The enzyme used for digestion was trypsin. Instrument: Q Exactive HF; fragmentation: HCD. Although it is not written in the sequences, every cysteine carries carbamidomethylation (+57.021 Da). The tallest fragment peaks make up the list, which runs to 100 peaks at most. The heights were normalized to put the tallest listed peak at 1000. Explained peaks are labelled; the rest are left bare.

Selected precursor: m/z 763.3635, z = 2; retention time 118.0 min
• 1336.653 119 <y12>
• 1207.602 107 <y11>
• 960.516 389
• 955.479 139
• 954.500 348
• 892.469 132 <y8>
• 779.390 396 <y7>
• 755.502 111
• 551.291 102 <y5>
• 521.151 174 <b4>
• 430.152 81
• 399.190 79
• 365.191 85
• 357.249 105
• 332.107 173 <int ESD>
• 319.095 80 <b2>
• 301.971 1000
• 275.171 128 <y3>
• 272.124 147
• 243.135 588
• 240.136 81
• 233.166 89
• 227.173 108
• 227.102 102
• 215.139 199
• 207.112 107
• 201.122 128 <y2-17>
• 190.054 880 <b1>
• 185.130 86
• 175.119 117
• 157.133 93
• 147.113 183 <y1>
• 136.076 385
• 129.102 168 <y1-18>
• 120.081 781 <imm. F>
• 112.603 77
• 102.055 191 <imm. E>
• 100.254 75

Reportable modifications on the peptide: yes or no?
The answer is yes: acetylation on the N-terminus and oxidation on M1.

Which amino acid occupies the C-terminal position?
Lysine, symbol K.

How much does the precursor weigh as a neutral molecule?
The calculation (m/z − 1.00728) × 2 returns 1524.712 Da.

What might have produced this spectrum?
(ac)-M(ox)ESDLIDLFEGAK
Match confidence: 90%

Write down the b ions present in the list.
b1, b2 and b4.

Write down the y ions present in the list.
y1, y3, y5, y7, y8, y11 and y12.

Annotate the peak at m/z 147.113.
The signal at m/z 147.113 corresponds to y1, namely the last residue (K), charge 1+.